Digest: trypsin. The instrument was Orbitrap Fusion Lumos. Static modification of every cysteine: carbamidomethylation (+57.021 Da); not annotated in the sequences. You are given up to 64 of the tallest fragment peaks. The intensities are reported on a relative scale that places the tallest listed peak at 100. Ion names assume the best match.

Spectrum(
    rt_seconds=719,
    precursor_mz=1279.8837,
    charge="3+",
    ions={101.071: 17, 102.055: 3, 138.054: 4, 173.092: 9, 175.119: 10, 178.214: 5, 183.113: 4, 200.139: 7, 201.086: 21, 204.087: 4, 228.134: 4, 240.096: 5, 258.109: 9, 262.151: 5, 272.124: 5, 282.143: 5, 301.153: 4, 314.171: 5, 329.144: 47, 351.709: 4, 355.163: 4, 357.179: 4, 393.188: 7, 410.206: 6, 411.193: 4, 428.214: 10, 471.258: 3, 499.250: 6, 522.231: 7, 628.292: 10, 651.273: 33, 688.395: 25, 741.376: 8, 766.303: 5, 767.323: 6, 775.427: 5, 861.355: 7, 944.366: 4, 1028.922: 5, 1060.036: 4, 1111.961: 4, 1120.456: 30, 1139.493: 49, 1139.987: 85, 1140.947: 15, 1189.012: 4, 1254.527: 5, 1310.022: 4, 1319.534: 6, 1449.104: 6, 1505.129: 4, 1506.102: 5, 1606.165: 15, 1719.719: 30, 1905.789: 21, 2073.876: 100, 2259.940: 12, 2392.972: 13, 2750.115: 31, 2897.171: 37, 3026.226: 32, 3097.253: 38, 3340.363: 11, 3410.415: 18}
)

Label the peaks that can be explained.
imm(Q) 101.071, imm(E) 102.055, a2 173.092, y1 175.119, internal-QV-CO 200.139, b2 201.086, internal-QV 228.134, internal-EQ-H2O 240.096, internal-EQ 258.109, y2 262.151, a3 301.153, internal-AEL 314.171, b3 329.144, internal-PAGE 355.163, y3 393.188, b4-H2O 410.206, b4-NH3 411.193, b4 428.214, a5 471.258, b5 499.250, y4 522.231, b6 628.292, y5 651.273, b7 741.376, y6 766.303, y14++ 767.323, y20-NH3++ 1028.922, y10 1120.456, y22++ 1139.493, y22++ iso1 1139.987, y25-NH3++ 1310.022, y27++ 1449.104, y16 1719.719, y18 1905.789, y20 2073.876, y22-H2O 2259.940, y23 2392.972, y26 2750.115, y27 2897.171, y28 3026.226, y29 3097.253, y32 3410.415

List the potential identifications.
AEQVAELAEFNENDGFPAGEGEEAGRPGAEDEEMSR (confidence 99%)

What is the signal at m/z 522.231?
Peak m/z 522.231 -> y4: the last 4 residues (EMSR), charge 1+.